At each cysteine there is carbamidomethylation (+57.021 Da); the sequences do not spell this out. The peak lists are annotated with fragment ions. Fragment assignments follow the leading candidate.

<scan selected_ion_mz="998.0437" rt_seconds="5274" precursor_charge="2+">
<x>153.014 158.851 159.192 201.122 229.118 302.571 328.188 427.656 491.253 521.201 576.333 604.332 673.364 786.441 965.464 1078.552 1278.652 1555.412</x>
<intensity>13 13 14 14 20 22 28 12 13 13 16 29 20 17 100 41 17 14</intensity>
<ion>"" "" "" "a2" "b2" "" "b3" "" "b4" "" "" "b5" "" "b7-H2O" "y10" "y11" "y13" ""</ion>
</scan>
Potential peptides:
1) DIVYLLSIIPSASAYNAGK (confidence 90%)
PTMs: none; Molecular formula: C92H147N21O28; Monoisotopic mass: 1994.0724 Da; Precursor error: +0.2 ppm; Share of listed intensity explained: 67%; Protein: mRNA 3'-end-processing protein RNA14 (ASPBRDRAFT_38540, A0A1L9UWZ3); Protein's organism: Aspergillus brasiliensis; Order not fixed by the main ion series: D1-I2, S7-I8, P10-K19

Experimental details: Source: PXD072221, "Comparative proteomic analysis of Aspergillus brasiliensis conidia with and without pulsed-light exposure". In terms of species, the sample is from Aspergillus brasiliensis CBS 101740. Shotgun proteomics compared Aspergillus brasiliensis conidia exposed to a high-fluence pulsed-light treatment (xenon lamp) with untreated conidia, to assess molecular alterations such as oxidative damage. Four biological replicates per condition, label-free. Sample conditions: strain: CBS 101740; material: conidia; treatment: untreated control; dose: 0 J/cm2. Protein cleavage by trypsin. Which instrument? Q Exactive HF.